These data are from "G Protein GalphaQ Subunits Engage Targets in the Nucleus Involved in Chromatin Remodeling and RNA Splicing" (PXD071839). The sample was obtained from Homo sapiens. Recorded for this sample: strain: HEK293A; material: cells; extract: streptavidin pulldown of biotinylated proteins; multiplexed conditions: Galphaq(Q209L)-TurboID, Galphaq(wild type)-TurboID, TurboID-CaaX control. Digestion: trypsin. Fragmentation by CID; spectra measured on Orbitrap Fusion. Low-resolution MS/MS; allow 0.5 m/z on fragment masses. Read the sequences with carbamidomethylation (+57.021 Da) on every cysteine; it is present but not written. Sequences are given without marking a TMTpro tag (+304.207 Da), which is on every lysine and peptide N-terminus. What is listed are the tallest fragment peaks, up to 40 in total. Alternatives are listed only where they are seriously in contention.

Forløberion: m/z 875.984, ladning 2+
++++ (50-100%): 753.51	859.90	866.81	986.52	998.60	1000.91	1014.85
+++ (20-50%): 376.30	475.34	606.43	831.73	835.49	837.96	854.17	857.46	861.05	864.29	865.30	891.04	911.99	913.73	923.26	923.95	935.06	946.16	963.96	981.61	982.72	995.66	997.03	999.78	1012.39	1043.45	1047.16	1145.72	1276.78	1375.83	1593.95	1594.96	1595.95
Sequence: AVMFPMSTMK [secure, 99%]
Matched intensity: 31% | From protein: MAP7 domain-containing protein 3 (MAP7D3, Q8IWC1) | Position in protein: 271-280 | Observed mass: 1749.953 Da | Stretches of unproven order: P5-M6, S7-K10
Peaks accounted for: 376.30 [b1]; 475.34 [b2]; 606.43 [b3]; 753.51 [b4]; 866.81 [prec-H2O^2]; 981.61 [b6]; 998.60 [y6]; 999.78 [y6 iso1]; 1145.72 [y7]; 1276.78 [y8]; 1375.83 [y9]